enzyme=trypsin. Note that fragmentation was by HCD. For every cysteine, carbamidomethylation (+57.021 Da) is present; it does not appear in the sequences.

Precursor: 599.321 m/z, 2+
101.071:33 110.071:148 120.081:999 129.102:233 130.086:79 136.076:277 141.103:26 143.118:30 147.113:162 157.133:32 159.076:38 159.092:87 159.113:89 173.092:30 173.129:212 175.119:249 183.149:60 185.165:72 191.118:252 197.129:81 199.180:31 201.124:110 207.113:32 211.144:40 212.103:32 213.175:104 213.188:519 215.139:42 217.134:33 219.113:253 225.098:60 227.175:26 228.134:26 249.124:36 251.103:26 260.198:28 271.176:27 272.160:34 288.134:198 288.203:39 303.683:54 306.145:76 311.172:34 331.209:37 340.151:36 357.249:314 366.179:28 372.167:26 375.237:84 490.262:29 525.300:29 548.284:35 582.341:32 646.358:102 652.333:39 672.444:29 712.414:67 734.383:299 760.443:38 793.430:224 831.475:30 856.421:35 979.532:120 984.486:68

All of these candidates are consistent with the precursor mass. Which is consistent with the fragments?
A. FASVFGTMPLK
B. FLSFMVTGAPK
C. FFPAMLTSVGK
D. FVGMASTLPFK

Option: A; peptide: FASVFGTMPLK. Count the b and y ions that match: 9 for A, 1 for B, 1 for C and 1 for D.

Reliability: very high
Ions assigned: [(147.113, "y1"), (260.198, "y2"), (357.249, "y3"), (646.358, "y6"), (793.430, "y7"), (979.532, "y9"), (490.262, "y9++"), (219.113, "b2"), (306.145, "b3"), (129.102, "y1-H2O"), (130.086, "y1-NH3"), (288.134, "b3-H2O"), (191.118, "a2"), (159.076, "internal AS"), (183.149, "internal PL-CO"), (211.144, "internal PL"), (120.081, "imm F")]